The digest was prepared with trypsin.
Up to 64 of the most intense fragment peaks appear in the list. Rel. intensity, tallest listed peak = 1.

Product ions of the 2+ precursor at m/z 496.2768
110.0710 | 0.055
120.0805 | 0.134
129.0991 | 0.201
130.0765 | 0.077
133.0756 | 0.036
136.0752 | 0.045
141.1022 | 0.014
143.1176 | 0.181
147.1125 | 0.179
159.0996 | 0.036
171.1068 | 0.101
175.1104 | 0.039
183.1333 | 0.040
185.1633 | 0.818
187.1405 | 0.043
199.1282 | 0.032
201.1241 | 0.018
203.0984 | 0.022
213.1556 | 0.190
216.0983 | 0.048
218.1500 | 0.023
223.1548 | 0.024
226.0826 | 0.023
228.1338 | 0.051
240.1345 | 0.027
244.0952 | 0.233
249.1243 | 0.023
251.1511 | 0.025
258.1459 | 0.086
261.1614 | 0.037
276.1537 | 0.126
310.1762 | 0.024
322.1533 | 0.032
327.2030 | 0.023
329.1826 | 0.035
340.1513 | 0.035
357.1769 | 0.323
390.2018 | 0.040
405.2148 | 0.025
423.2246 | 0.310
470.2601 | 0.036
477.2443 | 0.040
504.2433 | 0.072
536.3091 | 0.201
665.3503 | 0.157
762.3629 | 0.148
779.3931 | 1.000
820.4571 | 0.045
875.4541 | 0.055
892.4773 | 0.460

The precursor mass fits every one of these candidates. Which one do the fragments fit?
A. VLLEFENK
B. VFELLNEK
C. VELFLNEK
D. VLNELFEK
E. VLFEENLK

Selected: D, VLNELFEK. The b and y ion matches total 5 for A, 4 for B, 4 for C, 9 for D and 5 for E.

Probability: 0.99
Peak annotations:
120.08 → F immonium
147.11 → y1
185.16 → a2
216.10 → int(NE-CO)
226.08 → int(NE-H2O)
228.13 → int(LN)
244.10 → int(NE)
258.15 → y2-H2O
261.16 → int(LF)
276.15 → y2
310.18 → b3-NH3
327.20 → b3
357.18 → int(LNE)
390.20 → y6++
405.21 → y3-H2O
423.22 → y3
470.26 → int(LNEL)
504.24 → int(NELF)
536.31 → y4
665.35 → y5
762.36 → y6-NH3
779.39 → y6
875.45 → y7-NH3
892.48 → y7